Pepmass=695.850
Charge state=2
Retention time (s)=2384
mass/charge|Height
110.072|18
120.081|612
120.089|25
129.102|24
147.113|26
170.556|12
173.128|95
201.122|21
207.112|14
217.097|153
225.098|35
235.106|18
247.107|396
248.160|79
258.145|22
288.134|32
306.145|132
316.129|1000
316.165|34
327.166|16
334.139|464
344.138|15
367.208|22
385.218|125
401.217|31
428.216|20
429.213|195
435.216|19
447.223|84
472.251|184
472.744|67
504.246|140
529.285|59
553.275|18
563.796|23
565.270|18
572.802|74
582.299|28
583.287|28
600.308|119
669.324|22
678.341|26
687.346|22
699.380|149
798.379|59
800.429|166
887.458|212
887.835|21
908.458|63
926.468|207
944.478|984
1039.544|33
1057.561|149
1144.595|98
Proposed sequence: (+42.01)-GFSLGSTVQSHTK (confidence 0.99)
Elemental formula: C60H95N17O21 | Share of listed intensity explained: 93% | Backbone bonds with an ion: 11 of 12 | Protein match: Guanylate-binding protein 1 (GBP1, P32455) | Species: Homo sapiens | Stretches of unproven order: G1-F2
Ions assigned: immonium H at 110.072, immonium F at 120.081, y(1)-H2O at 129.102, y(1) at 147.113, internal SL-CO at 173.128, internal SL at 201.122, internal FS-CO at 207.112, internal FS-H2O at 217.097, internal SH at 225.098, internal FS at 235.106, b(2) at 247.107, y(2) at 248.160, internal SLG at 258.145, a(3) at 306.145, b(3)-H2O at 316.129, b(3) at 334.139, y(3)-H2O at 367.208, y(3) at 385.218, b(4)-H2O at 429.213, b(4) at 447.223, y(4) at 472.251, y(9)^2 at 472.744, b(5) at 504.246, y(10)^2 at 529.285, y(11)-H2O^2 at 563.796, y(11)^2 at 572.802, y(5)-H2O at 582.299, y(5)-NH3 at 583.287, y(5) at 600.308, y(6) at 699.380, y(7) at 800.429, y(8) at 887.458, y(9)-H2O at 926.468, y(9) at 944.478, y(10)-H2O at 1039.544, y(10) at 1057.561, y(11) at 1144.595

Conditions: Sample: Homo sapiens. The protease used was trypsin. Fragmentation mode: HCD.